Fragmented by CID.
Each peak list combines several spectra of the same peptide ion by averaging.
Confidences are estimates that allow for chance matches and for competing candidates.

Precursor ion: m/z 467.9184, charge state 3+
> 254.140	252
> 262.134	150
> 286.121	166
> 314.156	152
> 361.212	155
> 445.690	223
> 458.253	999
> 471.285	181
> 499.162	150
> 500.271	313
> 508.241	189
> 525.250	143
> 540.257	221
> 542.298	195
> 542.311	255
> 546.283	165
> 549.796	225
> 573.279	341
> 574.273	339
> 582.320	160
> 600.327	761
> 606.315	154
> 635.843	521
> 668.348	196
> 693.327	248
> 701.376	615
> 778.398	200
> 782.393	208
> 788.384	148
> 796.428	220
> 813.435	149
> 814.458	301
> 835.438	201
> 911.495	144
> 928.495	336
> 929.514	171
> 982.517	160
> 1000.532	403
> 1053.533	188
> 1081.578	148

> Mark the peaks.
y2 262.134
b3-H2O 286.121
y4 458.253
y9(2+) 500.271
y10(2+) 549.796
y5 573.279
y11(2+) 600.327
y12(2+) 635.843
y7 814.458
y8 928.495
y8 iso1 929.514
y9-NH3 982.517
y10-NH3 1081.578

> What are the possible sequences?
{"MATVANLKDPVDK": "99%"}

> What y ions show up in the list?
y2, y4, y5, y7, y8, y9, y10, y11 and y12.

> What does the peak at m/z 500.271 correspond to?
m/z: 500.271 | Ion: y9(2+) | Description: the last 9 residues (ANLKDPVDK), charge 2+

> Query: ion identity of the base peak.
The peak at m/z 458.253 comes from y4, that is, the last 4 residues (PVDK), charge 1+.